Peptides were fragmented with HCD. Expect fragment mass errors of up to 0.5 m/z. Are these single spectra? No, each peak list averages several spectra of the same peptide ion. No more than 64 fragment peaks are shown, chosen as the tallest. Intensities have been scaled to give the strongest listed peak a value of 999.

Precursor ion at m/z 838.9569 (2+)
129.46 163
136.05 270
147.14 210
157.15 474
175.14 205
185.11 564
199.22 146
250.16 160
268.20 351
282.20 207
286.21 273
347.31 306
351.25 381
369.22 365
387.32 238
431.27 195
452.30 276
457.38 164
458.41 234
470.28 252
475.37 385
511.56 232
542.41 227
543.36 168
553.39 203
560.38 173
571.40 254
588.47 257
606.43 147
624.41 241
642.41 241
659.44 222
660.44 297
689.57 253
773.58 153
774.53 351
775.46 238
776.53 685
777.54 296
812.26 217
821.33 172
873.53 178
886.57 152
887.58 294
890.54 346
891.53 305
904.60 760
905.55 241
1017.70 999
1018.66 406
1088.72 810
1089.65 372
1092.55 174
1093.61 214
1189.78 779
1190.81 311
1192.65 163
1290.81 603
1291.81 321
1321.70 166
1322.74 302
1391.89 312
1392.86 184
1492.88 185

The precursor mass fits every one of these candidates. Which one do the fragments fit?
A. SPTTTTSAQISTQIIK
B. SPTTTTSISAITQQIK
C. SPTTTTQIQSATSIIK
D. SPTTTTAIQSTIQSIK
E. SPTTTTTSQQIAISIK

Chosen: D (SPTTTTAIQSTIQSIK). The counts of b and y ions that match are 10 for A, 9 for B, 9 for C, 19 for D and 12 for E.

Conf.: high
Peak identities: 147.14 y1; 157.15 a2; 185.11 b2; 268.20 b3-18; 286.21 b3; 347.31 y3; 369.22 b4-18; 387.32 b4; 457.38 y4-18; 458.41 y4-17; 470.28 b5-18; 475.37 y4; 571.40 b6-18 or y5-17; 588.47 y5; 642.41 b7-18; 660.44 b7; 689.57 y6; 773.58 b8; 776.53 y7; 777.54 y7 iso1; 873.53 a9; 886.57 y8-18; 887.58 y8-17; 904.60 y8; 905.55 y8 iso1; 1017.70 y9; 1018.66 y9 iso1; 1088.72 y10; 1189.78 y11; 1190.81 y11 iso1; 1290.81 y12; 1291.81 y12 iso1; 1391.89 y13; 1392.86 y13 iso1; 1492.88 y14